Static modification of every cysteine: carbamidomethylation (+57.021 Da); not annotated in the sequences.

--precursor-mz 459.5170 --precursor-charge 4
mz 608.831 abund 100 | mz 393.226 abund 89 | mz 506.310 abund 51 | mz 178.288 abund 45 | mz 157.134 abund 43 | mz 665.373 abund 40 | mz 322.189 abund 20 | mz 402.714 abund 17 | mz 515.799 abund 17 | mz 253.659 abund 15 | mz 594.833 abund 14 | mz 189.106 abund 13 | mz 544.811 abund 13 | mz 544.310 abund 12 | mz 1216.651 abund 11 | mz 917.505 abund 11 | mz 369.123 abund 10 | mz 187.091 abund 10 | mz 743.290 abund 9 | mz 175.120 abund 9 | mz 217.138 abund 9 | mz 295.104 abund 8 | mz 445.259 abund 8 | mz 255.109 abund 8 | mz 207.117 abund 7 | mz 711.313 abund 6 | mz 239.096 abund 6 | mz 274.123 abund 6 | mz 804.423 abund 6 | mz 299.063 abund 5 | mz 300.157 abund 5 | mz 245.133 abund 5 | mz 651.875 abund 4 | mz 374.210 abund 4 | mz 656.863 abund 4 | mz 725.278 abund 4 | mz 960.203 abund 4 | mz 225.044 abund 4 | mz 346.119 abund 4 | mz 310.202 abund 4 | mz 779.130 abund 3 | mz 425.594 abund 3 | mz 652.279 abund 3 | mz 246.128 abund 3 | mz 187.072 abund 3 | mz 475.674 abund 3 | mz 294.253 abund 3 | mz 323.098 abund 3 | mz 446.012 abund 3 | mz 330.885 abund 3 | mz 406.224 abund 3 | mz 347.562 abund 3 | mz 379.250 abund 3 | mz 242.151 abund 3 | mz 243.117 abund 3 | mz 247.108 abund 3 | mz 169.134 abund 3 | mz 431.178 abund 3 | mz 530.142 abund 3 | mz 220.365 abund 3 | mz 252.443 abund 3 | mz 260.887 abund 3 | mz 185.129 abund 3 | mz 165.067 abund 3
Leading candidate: MILHTHALIGEILAFR 99%
Precursor error: +5.5 ppm
Intensity explained: 66%
Cleavages seen: 10 of 15
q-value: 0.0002
Protein: HTH-type transcriptional dual regulator CecR (cecR, P0ACU0)
Residues: 165-180
Fragment ions: 608.83 (b11^2+); 393.23 (y3); 506.31 (y4); 157.13 (internal-AL-CO); 665.37 (b12^2+); 322.19 (y2); 402.71 (b7^2+); 515.80 (b9^2+); 253.66 (y4^2+); 544.81 (b10^2+ isotope); 544.31 (b10^2+); 1216.65 (b11); 917.51 (b8); 175.12 (y1); 217.14 (a2); 804.42 (b7); 300.16 (internal-IGE); 245.13 (b2); 310.20 (y5^2+); 187.07 (internal-GE); 406.22 (b11^3+); 185.13 (internal-AL)

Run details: Derived from Escherichia coli. Sample conditions: fraction: peptide SEC fraction 8. The proteins were cleaved with trypsin. Data were collected with HCD fragmentation on Orbitrap Fusion Lumos.